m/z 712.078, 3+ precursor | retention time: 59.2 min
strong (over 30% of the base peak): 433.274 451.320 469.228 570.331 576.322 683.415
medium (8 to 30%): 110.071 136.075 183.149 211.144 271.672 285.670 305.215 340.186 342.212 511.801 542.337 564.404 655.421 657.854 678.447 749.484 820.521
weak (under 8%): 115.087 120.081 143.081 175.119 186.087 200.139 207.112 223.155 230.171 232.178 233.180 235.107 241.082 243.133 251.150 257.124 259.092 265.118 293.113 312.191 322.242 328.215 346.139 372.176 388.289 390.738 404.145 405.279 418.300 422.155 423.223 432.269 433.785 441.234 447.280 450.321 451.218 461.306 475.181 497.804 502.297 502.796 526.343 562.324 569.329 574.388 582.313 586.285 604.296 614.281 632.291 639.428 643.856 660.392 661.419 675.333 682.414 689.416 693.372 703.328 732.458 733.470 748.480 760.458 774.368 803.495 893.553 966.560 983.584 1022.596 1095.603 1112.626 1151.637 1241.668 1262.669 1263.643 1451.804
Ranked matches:
* [TMTpro]-QHIPLEEYAANLK[TMTpro] (secure)
Modifications: a TMTpro tag on the N-terminus and a TMTpro tag on K13 | Calculated monoisotopic mass: 2133.2079 Da | Explained intensity: 88% | Backbone bonds with an ion: 12 of 12 | From protein: Isoamyl acetate-hydrolyzing esterase 1 homolog (IAH1, Q2TAA2) | Taxon: Homo sapiens | Order taken from the database: none
Peaks accounted for: H immonium at 110.071 | internal AA-CO at 115.087 | Y immonium at 136.075 | internal AA at 143.081 | internal IP-CO at 183.149 | internal AN at 186.087 | internal YA-CO at 207.112 | internal IP at 211.144 | internal HI-CO at 223.155 | internal YA at 235.107 | internal EE-H2O at 241.082 | internal LE at 243.133 | internal HI at 251.150 | internal AAN at 257.124 | internal EE at 259.092 | internal EY-CO at 265.118 | b2^2 at 285.670 | internal EY at 293.113 | cleaved tag at 305.215 | internal PLE at 340.186 | b3^2 at 342.212 | internal LEE at 372.176 | b4^2 at 390.738 | internal EEY-H2O at 404.145 | a1 at 405.279 | internal EEY at 422.155 | b1 at 433.274 | b5^2 at 447.280 | y1 at 451.320 | internal PLEE at 469.228 | b6-H2O^2 at 502.796 | b6^2 at 511.801 | a2 at 542.337 | y2 at 564.404 | b2 at 570.331 | b7^2 at 576.322 | internal PLEEY at 632.291 | a3 at 655.421 | b8^2 at 657.854 | y3-NH3 at 661.419 | y3 at 678.447 | b3 at 683.415 | b9^2 at 693.372 | internal PLEEYA at 703.328 | y4-NH3 at 732.458 | y4 at 749.484 | y5-NH3 at 803.495 | y5 at 820.521 | b5 at 893.553 | y6-NH3 at 966.560 | y6 at 983.584 | b6 at 1022.596 | y7-NH3 at 1095.603 | y7 at 1112.626 | b7 at 1151.637 | y8 at 1241.668 | y10 at 1451.804

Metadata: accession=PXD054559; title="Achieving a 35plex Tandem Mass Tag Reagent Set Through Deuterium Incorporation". The sample is from Homo sapiens. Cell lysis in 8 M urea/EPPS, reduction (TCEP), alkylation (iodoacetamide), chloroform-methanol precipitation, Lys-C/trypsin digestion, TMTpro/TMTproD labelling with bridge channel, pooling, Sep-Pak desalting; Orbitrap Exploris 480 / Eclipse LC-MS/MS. The sample: material: cells. Digestion enzyme: trypsin. These are HCD spectra.